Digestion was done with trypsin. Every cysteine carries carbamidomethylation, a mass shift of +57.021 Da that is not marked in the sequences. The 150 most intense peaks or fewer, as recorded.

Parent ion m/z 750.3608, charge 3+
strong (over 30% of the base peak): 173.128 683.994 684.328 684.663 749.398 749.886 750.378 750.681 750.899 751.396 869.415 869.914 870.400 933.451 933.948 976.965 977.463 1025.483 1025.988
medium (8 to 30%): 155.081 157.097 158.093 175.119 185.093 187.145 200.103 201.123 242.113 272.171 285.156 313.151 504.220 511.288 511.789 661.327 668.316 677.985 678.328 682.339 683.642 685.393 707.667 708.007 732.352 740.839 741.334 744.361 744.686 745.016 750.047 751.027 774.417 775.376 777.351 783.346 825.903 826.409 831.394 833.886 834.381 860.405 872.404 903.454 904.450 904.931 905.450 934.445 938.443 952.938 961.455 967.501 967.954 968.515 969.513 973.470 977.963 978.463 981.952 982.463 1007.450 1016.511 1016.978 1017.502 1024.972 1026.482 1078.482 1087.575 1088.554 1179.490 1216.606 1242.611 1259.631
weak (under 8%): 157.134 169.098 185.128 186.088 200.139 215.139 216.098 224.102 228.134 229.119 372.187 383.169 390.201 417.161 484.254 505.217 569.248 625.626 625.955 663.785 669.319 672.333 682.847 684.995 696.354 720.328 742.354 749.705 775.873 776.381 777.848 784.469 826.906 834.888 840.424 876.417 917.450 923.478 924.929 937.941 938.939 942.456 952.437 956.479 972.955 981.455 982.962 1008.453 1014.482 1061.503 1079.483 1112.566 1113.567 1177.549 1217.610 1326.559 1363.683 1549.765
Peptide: GAAPSGASTGEFEALELRDQDK (confidence 0.99)
Calculated monoisotopic mass: 2248.0608 Da; Mass error: -0.1 ppm; Bond coverage: 15 of 21; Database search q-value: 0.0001; Neutral mass: 2248.061 Da
Labelled peaks:
b3 200.103
SGA internal 216.098
PSG-18 internal 224.102
PSG internal 242.113
APSG internal 313.151
y3-18 372.187
y3 390.201
y4 505.217
y5 661.327
y11^2+ 682.339
y19^3+ 683.994
y19^3+ M+1 684.328
y19^3+ M+2 684.663
y19^3+ M+3 684.995
parent-18^3+ 744.361
parent-17^3+ 744.686
parent-17^3+ M+1 745.016
y6 774.417
y13^2+ 775.376
y13^2+ M+1 775.873
y13^2+ M+2 776.381
y14^2+ 825.903
y14^2+ M+1 826.409
y14^2+ M+2 826.906
y15-18^2+ 860.405
y15^2+ 869.415
y15^2+ M+1 869.914
y7 903.454
y7 M+1 904.450
y16^2+ 904.931
y17-17^2+ 924.929
y17^2+ 933.451
y17^2+ M+1 933.948
y17^2+ M+2 934.445
y18-18^2+ 967.954
y18^2+ 976.965
y18^2+ M+1 977.463
y18^2+ M+2 977.963
y18^2+ M+3 978.463
y19-17^2+ 1016.978
y19^2+ 1025.483
y19^2+ M+1 1025.988
y19^2+ M+2 1026.482
y9 1087.575
y10 1216.606
y10 M+1 1217.610
y11 1363.683
y13 1549.765
Looks chimeric with: TVSSHALNIFGDHSDVYACR (3+), giving y1 175.119, b2 201.123, y4 569.248, y5 668.316, y6 783.346, y10 1179.490, b12 1242.611, y11 1326.559